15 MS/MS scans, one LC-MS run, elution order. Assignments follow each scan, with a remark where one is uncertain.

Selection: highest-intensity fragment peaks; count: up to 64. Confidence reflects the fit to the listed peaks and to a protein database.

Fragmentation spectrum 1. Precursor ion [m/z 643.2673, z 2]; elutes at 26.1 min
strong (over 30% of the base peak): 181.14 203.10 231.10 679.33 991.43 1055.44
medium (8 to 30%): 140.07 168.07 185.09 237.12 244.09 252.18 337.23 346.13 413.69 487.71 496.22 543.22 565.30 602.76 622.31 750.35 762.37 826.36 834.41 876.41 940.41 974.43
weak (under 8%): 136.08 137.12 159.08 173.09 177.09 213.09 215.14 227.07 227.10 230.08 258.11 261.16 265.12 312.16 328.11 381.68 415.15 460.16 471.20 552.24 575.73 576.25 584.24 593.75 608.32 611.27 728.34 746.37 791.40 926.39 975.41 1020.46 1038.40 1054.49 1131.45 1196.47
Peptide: TEDNM[+15.9949]GGC[+125.0477]GVR[+6.0201] (prob. 90%)
Organism: Homo sapiens
Annotation: 679.33 y6 | 203.10 a2 | 991.43 y9-CH4SO | 231.10 b2 | 1055.44 y9 | 181.14 y1 | 622.31 y5 | 876.41 y8-CH4SO | 762.37 y7-CH4SO | 826.36 y7 | 337.23 y3 | 940.41 y8 | 346.13 b3 | 413.69 y7^2 | 611.27 prec-CH4SO^2 | 213.09 b2-H2O | 328.11 b3-H2O | 381.68 y7-CH4SO^2 | 230.08 internal-DN | 1038.40 y9-NH3

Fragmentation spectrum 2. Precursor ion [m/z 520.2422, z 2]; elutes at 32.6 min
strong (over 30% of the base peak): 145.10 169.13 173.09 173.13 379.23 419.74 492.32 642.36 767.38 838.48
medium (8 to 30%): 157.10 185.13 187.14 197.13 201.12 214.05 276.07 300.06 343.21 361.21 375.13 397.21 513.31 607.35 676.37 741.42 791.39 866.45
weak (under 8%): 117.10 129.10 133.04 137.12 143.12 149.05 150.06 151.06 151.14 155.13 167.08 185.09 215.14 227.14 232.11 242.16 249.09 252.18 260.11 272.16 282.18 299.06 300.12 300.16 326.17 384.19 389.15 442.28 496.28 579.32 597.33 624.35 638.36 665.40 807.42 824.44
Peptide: unassigned

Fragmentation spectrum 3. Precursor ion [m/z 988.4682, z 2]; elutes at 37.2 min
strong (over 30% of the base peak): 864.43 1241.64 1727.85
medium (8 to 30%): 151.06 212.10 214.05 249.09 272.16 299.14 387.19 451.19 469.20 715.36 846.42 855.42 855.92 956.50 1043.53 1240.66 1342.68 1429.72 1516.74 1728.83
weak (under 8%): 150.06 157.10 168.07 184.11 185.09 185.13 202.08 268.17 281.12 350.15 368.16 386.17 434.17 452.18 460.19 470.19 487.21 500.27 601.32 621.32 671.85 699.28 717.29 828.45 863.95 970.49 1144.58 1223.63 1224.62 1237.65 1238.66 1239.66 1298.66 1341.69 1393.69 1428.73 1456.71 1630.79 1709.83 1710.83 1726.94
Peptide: TM[Oxidation]PNSSTPTSQINTIDSR[Label:13C(6)15N(4)] (prob. 99%)
Modifications: oxidation on M2 and a heavy SILAC label on R18
Chemical formula: C72[13C]6H132N20[15N]4O33S
Error: +1.3 ppm
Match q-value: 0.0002
Organism: Homo sapiens
Annotation: 1241.64 y11 | 864.43 y16^2 | 1727.85 y16 | 272.16 y2 | 299.14 internal-PNS | 249.09 b2 | 212.10 internal-PN | 1342.68 y12 | 1429.72 y13 | 1516.74 y14 | 715.36 y6 | 855.92 y16-NH3^2 | 1043.53 y9 | 387.19 y3 | 956.50 y8 | 855.42 y16-H2O^2 | 487.21 internal-PNSST | 828.45 y7 | 601.32 y5 | 1144.58 y10 | 621.32 y11^2 | 386.17 internal-PNSS | 1710.83 y16-NH3 | 184.11 internal-PN-CO | 281.12 internal-PNS-H2O | 1223.63 y11-H2O | 500.27 y4 | 1709.83 y16-H2O | 1630.79 y15 | 1224.62 y11-NH3 | 717.29 b7-H2O | 671.85 y12^2 | 185.13 y1 | 185.09 b2-CH4SO | 460.19 b4 | 202.08 internal-NS

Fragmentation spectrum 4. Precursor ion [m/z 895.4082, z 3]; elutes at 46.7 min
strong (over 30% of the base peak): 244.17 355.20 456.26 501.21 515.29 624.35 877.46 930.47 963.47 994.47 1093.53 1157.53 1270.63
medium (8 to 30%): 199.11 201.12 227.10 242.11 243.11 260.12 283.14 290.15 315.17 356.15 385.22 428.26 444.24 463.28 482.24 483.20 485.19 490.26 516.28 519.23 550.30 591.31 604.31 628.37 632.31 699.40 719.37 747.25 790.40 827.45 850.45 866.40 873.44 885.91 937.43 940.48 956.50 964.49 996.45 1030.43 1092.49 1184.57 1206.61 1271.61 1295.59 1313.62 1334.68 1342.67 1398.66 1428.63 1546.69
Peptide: K[+114.0429]AAAPAPEEEM[+15.9949]DEC[+125.0477]EQALAAEPK selected as M+1 (prob. 90%)
Organism: Homo sapiens
Annotation: 244.17 y2 | 624.35 b6 | 456.26 b4 | 515.29 y5 | 355.20 y3-H2O | 444.24 y4 | 385.22 b3 | 1184.57 y10 | 699.40 y7 | 1030.43 y17^2 | 827.45 y8 | 628.37 y6 | 1428.63 y12 | 1313.62 y11 | 956.50 y9 | 356.15 internal-PEE | 747.25 internal-PEEEM[+15.9949]D | 485.19 internal-PEEE | 1295.59 y11-H2O | 428.26 a4 | 850.45 b8

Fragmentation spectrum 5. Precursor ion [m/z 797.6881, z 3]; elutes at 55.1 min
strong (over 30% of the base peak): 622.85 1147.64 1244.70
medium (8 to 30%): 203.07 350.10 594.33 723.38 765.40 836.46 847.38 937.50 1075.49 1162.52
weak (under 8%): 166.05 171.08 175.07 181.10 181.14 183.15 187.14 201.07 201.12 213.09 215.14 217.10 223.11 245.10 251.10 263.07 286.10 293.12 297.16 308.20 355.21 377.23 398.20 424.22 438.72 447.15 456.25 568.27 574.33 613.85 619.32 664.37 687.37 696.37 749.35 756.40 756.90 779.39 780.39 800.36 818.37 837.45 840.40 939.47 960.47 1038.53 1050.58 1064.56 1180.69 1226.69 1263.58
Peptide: TPQASTYSYETSDLC[+125.0477]YTAEK[+8.0142] (prob. 90%)
Organism: Homo sapiens
Annotation: 847.38 y6 | 1075.49 y8 | 1162.52 y9 | 1263.58 y10 | 818.37 b8-H2O | 960.47 y7 | 619.32 y5 | 456.25 y4 | 355.21 y3 | 398.20 b4 | 749.35 b7 | 568.27 b6-H2O | 181.10 b2-H2O

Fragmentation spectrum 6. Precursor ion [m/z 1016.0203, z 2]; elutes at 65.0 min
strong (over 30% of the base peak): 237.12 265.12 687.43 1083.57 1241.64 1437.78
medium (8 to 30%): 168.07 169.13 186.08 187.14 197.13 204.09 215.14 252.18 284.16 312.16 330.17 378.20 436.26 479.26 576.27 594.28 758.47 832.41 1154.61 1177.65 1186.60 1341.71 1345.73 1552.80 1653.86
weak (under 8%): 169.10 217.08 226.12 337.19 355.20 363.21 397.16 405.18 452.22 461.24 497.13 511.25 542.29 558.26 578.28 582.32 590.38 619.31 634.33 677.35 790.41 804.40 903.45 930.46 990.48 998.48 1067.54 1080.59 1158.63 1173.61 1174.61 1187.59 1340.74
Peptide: TYITDPVSAPC[+125.0477]APPLQPK[+8.0142] (prob. 90%)
Organism: Homo sapiens
Annotation: 265.12 b2 | 1083.57 y9 | 237.12 a2 | 687.43 y6 | 1437.78 y13 | 1241.64 y11 | 436.26 internal-PPLQ | 378.20 b3 | 252.18 y2 | 169.13 internal-PV-CO | 312.16 internal-DPV | 1154.61 y10 | 197.13 internal-PV | 187.14 internal-IT-CO | 215.14 internal-IT | 284.16 internal-PVS | 330.17 internal-ITD | 1653.86 y15 | 758.47 y7 | 594.28 b5 | 479.26 b4 | 1552.80 y14 | 576.27 b5-H2O | 542.29 y9^2 | 355.20 internal-PVSA | 461.24 b4-H2O | 930.46 b9-H2O | 590.38 y5 | 169.10 internal-AP | 1340.74 y12 | 790.41 b7 | 363.21 y3-NH3 | 226.12 internal-QP | 217.08 internal-TD | 397.16 internal-APC[+125.0477]

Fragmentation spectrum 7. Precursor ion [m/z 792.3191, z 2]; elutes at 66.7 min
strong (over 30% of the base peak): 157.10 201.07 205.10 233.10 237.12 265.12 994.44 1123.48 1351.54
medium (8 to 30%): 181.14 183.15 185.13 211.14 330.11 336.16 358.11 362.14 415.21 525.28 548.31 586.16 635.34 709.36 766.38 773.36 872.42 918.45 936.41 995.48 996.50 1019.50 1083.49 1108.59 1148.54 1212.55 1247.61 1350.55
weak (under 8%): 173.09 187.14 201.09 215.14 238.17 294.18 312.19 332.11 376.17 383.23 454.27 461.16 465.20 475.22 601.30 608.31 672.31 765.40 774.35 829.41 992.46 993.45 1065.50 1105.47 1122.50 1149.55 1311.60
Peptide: TMC[+125.0477]EC[+125.0477]MSSYLR[+10.0083] (prob. 90%)
Organism: Homo sapiens
Annotation: 205.10 a2 | 1351.54 y9 | 994.44 y7 | 1123.48 y8 | 233.10 b2 | 766.38 y6 | 635.34 y5 | 185.13 y1 | 548.31 y4 | 586.16 internal-C[+125.0477]EC[+125.0477] | 1105.47 y8-H2O | 461.16 b3

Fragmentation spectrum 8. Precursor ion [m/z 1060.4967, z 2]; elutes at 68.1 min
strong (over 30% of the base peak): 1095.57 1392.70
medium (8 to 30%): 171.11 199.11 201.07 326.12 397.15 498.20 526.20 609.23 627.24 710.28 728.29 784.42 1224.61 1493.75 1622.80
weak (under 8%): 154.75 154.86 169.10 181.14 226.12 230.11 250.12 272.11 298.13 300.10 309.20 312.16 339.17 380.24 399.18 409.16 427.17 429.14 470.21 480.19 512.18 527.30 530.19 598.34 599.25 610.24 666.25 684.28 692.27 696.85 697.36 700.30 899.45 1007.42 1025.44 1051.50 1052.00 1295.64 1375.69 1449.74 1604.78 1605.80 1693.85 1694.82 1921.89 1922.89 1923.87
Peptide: TPC[+125.0477]AETPAEPVDWAFAQR[+6.0201] (prob. 90%)
Organism: Homo sapiens
Annotation: 1392.70 y12 | 1095.57 y9 | 784.42 y6 | 627.24 b5 | 1493.75 y13 | 498.20 b4 | 526.20 internal-PC[+125.0477]AE | 728.29 b6 | 326.12 internal-PC[+125.0477] | 171.11 a2 | 710.28 b6-H2O | 609.23 b5-H2O | 397.15 internal-PC[+125.0477]A | 1622.80 y14 | 199.11 b2 | 1224.61 y10 | 1922.89 y16 isotope | 1295.64 y11 | 1693.85 y15 | 427.17 b3 | 899.45 y7 | 598.34 y5 | 300.10 internal-C[+125.0477]A | 272.11 internal-C[+125.0477]A-CO | 181.14 y1 | 429.14 internal-C[+125.0477]AE | 1921.89 y16 | 1052.00 prec-H2O^2 isotope | 527.30 y4 | 700.30 a6 | 380.24 y3 | 409.16 b3-H2O | 1375.69 y12-NH3 | 480.19 b4-H2O | 470.21 a4 | 697.36 y12^2 isotope | 169.10 internal-PA | 1007.42 b9-H2O | 1051.50 prec-H2O^2 | 530.19 internal-C[+125.0477]AET | 1604.78 y14-H2O | 312.16 internal-PVD | 309.20 y2 | 696.85 y12^2

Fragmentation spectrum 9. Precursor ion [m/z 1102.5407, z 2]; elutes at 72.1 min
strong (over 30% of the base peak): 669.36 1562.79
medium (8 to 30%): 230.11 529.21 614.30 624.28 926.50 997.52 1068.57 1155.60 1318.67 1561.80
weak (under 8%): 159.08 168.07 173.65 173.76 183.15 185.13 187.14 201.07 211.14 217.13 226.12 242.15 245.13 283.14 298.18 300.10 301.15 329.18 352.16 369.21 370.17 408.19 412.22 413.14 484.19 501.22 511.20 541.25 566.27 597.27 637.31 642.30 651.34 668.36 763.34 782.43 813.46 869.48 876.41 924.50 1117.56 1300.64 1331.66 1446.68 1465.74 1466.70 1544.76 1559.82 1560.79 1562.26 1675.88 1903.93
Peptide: TGAAC[+125.0477]LPFYSAAGSIPSGVSGR[+10.0083] (prob. 90%)
Organism: Homo sapiens
Annotation: 1562.79 y16 | 669.36 y7 | 1155.60 y13 | 926.50 y10 | 1318.67 y14 | 997.52 y11 | 1068.57 y12 | 230.11 b3 | 529.21 b5 | 614.30 a6 | 624.28 b6-H2O | 301.15 b4 | 1675.88 y17 | 642.30 b6 | 1465.74 y15 | 245.13 internal-PF | 501.22 a5 | 1903.93 y18 | 183.15 internal-LP-CO | 511.20 b5-H2O | 329.18 y3 | 1544.76 y16-H2O | 651.34 y7-H2O | 869.48 y9 | 782.43 y8 | 217.13 internal-PF-CO | 298.18 internal-SIP | 211.14 internal-LP | 185.13 y1 | 408.19 internal-PFY | 1300.64 y14-H2O | 159.08 b2 | 283.14 b4-H2O | 300.10 internal-AC[+125.0477] | 242.15 y2

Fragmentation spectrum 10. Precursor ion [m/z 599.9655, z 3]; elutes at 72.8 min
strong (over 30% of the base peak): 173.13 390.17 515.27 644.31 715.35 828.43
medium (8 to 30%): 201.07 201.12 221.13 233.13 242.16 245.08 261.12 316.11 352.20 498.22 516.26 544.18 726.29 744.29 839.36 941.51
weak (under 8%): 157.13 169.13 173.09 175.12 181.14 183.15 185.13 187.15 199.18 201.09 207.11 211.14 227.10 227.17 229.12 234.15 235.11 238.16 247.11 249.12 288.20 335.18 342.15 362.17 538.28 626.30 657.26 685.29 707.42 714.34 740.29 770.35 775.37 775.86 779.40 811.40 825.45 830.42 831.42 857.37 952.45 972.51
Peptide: TVDEAC[+125.0477]LLLAEYNGR[+6.0201] (prob. 90%)
Organism: Homo sapiens
Annotation: 715.35 y6 | 173.13 a2 | 828.43 y7 | 644.31 y5 | 515.27 y4 | 201.12 b2 | 316.11 internal-DEA | 941.51 y8 | 352.20 y3 | 498.22 b5-H2O | 839.36 b7-H2O | 245.08 internal-DE | 744.29 b6 | 335.18 y3-NH3 | 857.37 b7 | 626.30 y5-H2O | 173.09 internal-EA-CO | 201.09 internal-EA | 181.14 y1 | 342.15 internal-C[+125.0477]L | 185.13 internal-LA | 952.45 b8-H2O | 199.18 internal-LL-CO | 238.16 y2 | 157.13 internal-LA-CO | 227.17 internal-LL | 811.40 y7-NH3

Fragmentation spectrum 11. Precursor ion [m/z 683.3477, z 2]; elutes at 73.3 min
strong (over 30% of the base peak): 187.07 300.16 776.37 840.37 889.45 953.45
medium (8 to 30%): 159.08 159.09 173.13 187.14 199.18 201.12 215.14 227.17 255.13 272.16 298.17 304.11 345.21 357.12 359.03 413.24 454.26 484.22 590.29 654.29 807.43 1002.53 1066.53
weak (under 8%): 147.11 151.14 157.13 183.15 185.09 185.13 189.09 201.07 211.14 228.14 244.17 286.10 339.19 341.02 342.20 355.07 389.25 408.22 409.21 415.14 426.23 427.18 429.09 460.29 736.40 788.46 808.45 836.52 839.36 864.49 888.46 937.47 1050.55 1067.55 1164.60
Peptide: DALLLWC[+125.0477]QM[+15.9949]K[+4.0251] (prob. 90%)
Annotation: 300.16 b3 | 187.07 b2 | 840.37 y5 | 776.37 y5-CH4SO | 889.45 y6-CH4SO | 953.45 y6 | 413.24 b4 | 159.08 a2 | 654.29 y4 | 1002.53 y7-CH4SO | 199.18 internal-LL-CO | 590.29 y4-CH4SO | 227.17 internal-LL | 1066.53 y7 | 298.17 y2 | 272.16 a3 | 159.09 Imm-W | 357.12 internal-C[+125.0477]Q | 151.14 y1 | 185.13 internal-AL | 426.23 y3 | 409.21 y3-NH3 | 157.13 internal-AL-CO | 415.14 internal-WC[+125.0477]

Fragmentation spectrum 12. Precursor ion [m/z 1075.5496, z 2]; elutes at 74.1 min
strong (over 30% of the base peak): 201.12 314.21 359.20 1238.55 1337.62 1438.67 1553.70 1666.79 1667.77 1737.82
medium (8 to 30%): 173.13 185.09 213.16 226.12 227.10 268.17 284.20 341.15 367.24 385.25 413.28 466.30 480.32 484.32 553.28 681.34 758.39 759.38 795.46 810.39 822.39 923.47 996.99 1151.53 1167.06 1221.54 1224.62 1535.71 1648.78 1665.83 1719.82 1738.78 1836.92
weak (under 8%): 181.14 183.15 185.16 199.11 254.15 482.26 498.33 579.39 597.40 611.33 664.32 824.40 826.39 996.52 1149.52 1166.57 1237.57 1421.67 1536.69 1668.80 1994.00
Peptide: TVLVALDTVSC[+125.0477]LEQGNNSR[+6.0201] (prob. 90%)
Annotation: 1238.55 y10 | 1553.70 y13 | 1666.79 y14 | 201.12 b2 | 1737.82 y15 | 314.21 b3 | 1438.67 y12 | 1337.62 y11 | 173.13 a2 | 1151.53 y9 | 553.28 y5 | 484.32 b5 | 681.34 y6 | 466.30 b5-H2O | 284.20 internal-LVA | 413.28 b4 | 810.39 y7 | 268.17 y2 | 1221.54 y10-NH3 | 1648.78 y14-H2O | 795.46 b8-H2O | 923.47 y8 | 1836.92 y16 | 213.16 internal-VL | 1719.82 y15-H2O | 1535.71 y13-H2O | 185.16 internal-VL-CO | 1536.69 y13-NH3 | 181.14 y1 | 579.39 b6-H2O | 1421.67 y12-NH3 | 597.40 b6 | 664.32 y6-NH3

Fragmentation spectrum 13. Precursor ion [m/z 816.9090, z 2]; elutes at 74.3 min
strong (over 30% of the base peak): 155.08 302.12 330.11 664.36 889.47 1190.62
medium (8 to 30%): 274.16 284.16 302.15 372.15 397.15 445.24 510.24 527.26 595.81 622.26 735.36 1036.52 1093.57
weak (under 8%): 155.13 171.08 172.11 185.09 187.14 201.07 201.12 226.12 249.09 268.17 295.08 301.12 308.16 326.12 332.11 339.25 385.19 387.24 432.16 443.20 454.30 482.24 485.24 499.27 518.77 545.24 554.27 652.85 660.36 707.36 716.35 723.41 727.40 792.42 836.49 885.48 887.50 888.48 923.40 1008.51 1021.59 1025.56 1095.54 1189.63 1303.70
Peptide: TC[+125.0477]LPGFPGAPC[+125.0477]AIK[+8.0142] (prob. 90%)
Organism: Homo sapiens
Annotation: 889.47 y8 | 330.11 b2 | 1190.62 y11 | 302.12 a2 | 664.36 y5 | 155.08 internal-PG | 302.15 internal-PGF | 397.15 internal-APC[+125.0477] | 1093.57 y10 | 595.81 y11^2 | 445.24 y8^2 | 527.26 internal-PGFPGA | 510.24 internal-PC[+125.0477]AI | 622.26 internal-PGAPC[+125.0477]A | 792.42 y7 | 443.20 b3 | 155.13 y1 | 226.12 internal-PGA | 518.77 y9^2 | 326.12 internal-PC[+125.0477] | 339.25 y3 | 268.17 internal-LPG | 1303.70 y12

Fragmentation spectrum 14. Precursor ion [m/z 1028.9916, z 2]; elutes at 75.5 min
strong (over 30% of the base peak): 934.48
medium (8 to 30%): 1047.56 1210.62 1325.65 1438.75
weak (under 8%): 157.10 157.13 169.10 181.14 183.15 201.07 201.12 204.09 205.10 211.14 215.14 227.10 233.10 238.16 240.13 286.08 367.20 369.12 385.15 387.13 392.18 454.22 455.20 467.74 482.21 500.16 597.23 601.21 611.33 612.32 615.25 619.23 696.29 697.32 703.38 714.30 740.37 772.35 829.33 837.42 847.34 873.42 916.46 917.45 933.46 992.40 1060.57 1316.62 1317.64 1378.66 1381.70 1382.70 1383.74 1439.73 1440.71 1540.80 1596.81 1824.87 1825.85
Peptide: TMC[+125.0477]GTLDYLPPEMIEGR[+6.0201] (prob. 90%)
Annotation: 934.48 y8 | 1325.65 y11 | 1210.62 y10 | 1047.56 y9 | 1438.75 y12 | 837.42 y7 | 205.10 a2 | 369.12 internal-C[+125.0477]GT-H2O | 917.45 y8-NH3 | 387.13 internal-C[+125.0477]GT | 611.33 y5 | 238.16 y2 | 1596.81 y14 | 233.10 b2 | 183.15 internal-LP-CO | 601.21 b5-H2O | 367.20 y3 | 829.33 b7-H2O | 916.46 y8-H2O | 714.30 b6-H2O | 992.40 b8-H2O | 847.34 b7 | 227.10 internal-PE | 392.18 internal-LDY | 181.14 y1 | 215.14 internal-TL | 740.37 y6 | 455.20 internal-PPEM | 211.14 internal-LP | 500.16 b4-H2O | 697.32 internal-PPEMIE | 467.74 y8^2 | 619.23 b5 | 1824.87 y15 | 286.08 internal-C[+125.0477]G

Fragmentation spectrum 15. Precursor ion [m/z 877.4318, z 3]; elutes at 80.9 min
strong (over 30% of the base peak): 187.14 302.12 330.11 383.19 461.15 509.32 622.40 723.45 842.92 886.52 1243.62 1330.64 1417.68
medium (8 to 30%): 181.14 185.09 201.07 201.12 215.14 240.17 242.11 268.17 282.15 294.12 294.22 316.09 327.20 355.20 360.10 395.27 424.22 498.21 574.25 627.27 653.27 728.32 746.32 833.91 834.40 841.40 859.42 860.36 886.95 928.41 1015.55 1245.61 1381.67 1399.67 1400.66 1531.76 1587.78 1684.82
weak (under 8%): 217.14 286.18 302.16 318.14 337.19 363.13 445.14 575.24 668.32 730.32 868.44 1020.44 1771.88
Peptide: TC[+125.0477]MIATISPGISSC[+125.0477]EYTLNTLR[+6.0201] (prob. 90%)
Organism: Homo sapiens
Annotation: 1417.68 y11 | 330.11 b2 | 886.52 y7 | 723.45 y6 | 187.14 internal-TI-CO | 1330.64 y10 | 302.12 a2 | 842.92 y14^2 | 461.15 b3 | 622.40 y5 | 509.32 y4 | 1243.62 y9 | 1015.55 y8 | 268.17 internal-PGI | 181.14 y1 | 242.11 internal-SPG | 215.14 internal-TI | 728.32 b6-H2O | 1684.82 y14 | 355.20 internal-ISPG | 395.27 y3 | 841.40 b7-H2O | 201.12 internal-IS | 1400.66 y11-NH3 | 1587.78 y13 | 294.22 y2 | 360.10 internal-C[+125.0477]M | 627.27 b5-H2O | 1399.67 y11-H2O | 834.40 y14-NH3^2 | 833.91 y14-H2O^2 | 746.32 b6 | 928.41 b8-H2O | 185.09 internal-SP | 316.09 internal-SC[+125.0477] | 1771.88 y15 | 286.18 internal-IAT | 445.14 internal-SC[+125.0477]E

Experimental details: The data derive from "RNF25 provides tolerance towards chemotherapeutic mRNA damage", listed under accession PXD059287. The sample was obtained from Homo sapiens. Recorded for this sample: strain: HAP1; material: cells; dose: 5 µM; time: 4 hours; extract: diGly (ubiquitin remnant) peptide enrichment. The proteins had been digested by trypsin. MS/MS on Q Exactive Plus, fragmentation by HCD.